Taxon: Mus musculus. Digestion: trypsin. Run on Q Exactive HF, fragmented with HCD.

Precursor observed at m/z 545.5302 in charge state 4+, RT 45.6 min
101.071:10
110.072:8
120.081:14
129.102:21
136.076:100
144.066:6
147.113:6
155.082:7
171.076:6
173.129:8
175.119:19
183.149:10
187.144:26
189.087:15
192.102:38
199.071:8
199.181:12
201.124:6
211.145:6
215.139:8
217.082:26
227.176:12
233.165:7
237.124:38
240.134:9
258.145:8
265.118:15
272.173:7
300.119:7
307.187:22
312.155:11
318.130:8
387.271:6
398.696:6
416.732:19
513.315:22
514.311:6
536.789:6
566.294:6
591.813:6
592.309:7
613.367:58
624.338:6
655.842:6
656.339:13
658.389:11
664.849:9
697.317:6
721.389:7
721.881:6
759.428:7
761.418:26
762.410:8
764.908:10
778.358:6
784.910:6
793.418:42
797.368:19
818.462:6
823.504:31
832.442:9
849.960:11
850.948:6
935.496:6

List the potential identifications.
YTDTLGSIQQHFM(+15.99)KPLQR [99%]

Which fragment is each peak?
175.119 y1, 513.315 y4, 536.789 y8^2, 664.849 y10^2, 721.389 y11^2, 764.908 y12^2, 793.418 y13^2, 849.960 y14^2, 265.118 b2, 592.309 y9-17^2, 656.339 y10-17^2, 761.418 y13-64^2, 784.910 y13-17^2, 237.124 a2, 240.134 int. LGS-18, 258.145 int. LGS, 300.119 int. TDT-18, 318.130 int. TDT, 101.071 immonium Q, 110.072 immonium H, 120.081 immonium F, 136.076 immonium Y